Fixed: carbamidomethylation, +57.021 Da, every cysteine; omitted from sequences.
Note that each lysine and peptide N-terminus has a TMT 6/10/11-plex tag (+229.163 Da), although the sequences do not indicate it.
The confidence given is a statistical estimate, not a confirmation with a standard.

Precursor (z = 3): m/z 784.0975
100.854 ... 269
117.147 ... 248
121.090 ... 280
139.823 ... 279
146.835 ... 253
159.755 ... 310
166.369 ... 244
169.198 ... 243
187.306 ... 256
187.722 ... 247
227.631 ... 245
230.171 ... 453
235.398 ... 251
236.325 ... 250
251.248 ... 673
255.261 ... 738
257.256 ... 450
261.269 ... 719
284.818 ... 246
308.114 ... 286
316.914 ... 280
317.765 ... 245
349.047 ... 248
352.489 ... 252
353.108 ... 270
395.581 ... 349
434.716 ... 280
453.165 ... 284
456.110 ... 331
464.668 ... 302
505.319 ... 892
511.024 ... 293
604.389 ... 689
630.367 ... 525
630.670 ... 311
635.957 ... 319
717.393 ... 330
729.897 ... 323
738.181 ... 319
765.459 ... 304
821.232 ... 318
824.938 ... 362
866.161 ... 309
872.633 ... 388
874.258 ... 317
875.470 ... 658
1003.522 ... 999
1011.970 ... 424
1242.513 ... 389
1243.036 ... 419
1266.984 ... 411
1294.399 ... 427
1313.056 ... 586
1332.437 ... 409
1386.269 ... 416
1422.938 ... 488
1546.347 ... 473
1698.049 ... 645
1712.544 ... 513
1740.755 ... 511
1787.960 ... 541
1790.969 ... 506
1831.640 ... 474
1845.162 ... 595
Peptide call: VEATSGTQVTDVTDIVEK
Certainty: 90%
Modifications: only the fixed ones; Molecular formula: C95[13C]8H174N22[15N]2O37; Theoretical neutral mass: 2349.2681 Da; Bond coverage: 6 of 17; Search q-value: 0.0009; Protein match: CD109 antigen (MGAL_10B063223, A0A8B6BTN2); Neutral mass: 2349.271 Da; Stretches of unproven order: V1-T4, G6-T7, V9-I15, E17-K18
Matched peaks: 230.171: cleaved tag | 505.319: y2 | 604.389: y3 | 630.367: b4 | 717.393: b5 | 729.897: y11-17^2 | 875.470: b7 | 1003.522: b8

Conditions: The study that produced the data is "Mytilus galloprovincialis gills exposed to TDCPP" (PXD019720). Species of origin: Mytilus galloprovincialis. Experimental condition: run type: fraction series; material: gills; mixed conditions: control, solvent control (acetone) and TDCPP 10 µg/L at 7 and 28 days; extract: high pH reversed-phase peptide fraction; fraction: fraction 3. The digest was prepared with trypsin. MS/MS acquired on LTQ Orbitrap Elite.